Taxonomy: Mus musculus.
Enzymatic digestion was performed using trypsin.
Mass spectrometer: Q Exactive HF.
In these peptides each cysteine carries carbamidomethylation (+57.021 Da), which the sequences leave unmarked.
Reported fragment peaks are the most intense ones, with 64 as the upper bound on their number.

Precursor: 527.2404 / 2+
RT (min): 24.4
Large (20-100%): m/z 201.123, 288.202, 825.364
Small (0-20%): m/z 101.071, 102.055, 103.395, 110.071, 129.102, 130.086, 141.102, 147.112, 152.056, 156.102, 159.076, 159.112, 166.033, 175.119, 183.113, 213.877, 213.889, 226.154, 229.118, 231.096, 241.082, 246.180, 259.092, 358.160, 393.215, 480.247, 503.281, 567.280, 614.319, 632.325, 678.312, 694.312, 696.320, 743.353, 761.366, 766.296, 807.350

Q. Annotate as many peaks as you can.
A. 102.055 -> immonium E, 129.102 -> y1-H2O, 130.086 -> y1-NH3, 147.112 -> y1, 201.123 -> a2, 229.118 -> b2, 231.096 -> int(EE-CO), 241.082 -> int(EE-H2O), 246.180 -> y2, 259.092 -> int(EE), 358.160 -> b3, 393.215 -> y3, 480.247 -> y4, 503.281 -> y5-CH4SO, 567.280 -> y5, 632.325 -> y6-CH4SO, 678.312 -> y6-H2O, 696.320 -> y6, 761.366 -> y7-CH4SO, 807.350 -> y7-H2O, 825.364 -> y7

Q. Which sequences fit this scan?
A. DIEESSM(ox)VK, 0.99

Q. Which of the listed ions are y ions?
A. y1, y2, y3, y4, y5, y6 and y7.

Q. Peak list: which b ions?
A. b2 and b3.